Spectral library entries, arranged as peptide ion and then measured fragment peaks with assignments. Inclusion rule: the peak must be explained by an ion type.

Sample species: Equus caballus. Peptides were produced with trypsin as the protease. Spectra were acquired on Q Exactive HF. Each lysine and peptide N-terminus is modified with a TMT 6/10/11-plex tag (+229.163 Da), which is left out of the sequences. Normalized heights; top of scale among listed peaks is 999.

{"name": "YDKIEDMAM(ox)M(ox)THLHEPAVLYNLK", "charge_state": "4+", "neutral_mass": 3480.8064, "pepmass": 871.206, "peak_list": [[110.072, 999, "Imm-H"], [136.075, 127, "Imm-Y"], [230.168, 466, "whole tag"], [239.114, 77, "int(TH)"], [251.149, 66, "int(HL)"], [267.109, 135, "int(HE)"], [376.276, 405, "y1+"], [380.193, 58, "int(LHE)"], [489.358, 229, "y2+"], [508.260, 92, "b2+"], [603.403, 244, "y3+"], [611.839, 212, "b6++"], [712.879, 92, "b8++"], [766.466, 270, "y4+"], [779.379, 61, "b15+++"], [786.395, 62, "b9++"], [1146.708, 466, "y8+"], [1275.752, 78, "y9+"]]}
Est. probability: 0.90
Next best: YDKIEDM(ox)AMM(ox)THLHEPAVLYNLK (0.10)

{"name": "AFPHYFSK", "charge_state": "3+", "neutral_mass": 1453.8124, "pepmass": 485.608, "peak_list": [[110.072, 294, "Imm-H"], [120.081, 109, "Imm-F"], [136.076, 268, "Imm-Y"], [207.124, 35, "int(PH-CO)"], [230.170, 245, "whole tag"], [235.119, 34, "int(PH)"], [273.212, 56, "a1+"], [301.207, 190, "b1+"], [341.697, 103, "b4++"], [376.275, 124, "y1+"], [420.280, 92, "a2+"], [448.275, 999, "b2+"], [463.307, 264, "y2+"], [545.328, 117, "b3+"], [592.365, 17, "y3-H2O+"], [610.376, 260, "y3+"], [654.393, 43, "a4+"], [682.387, 67, "b4+"], [773.439, 128, "y4+"]]}
Est. probability: 0.99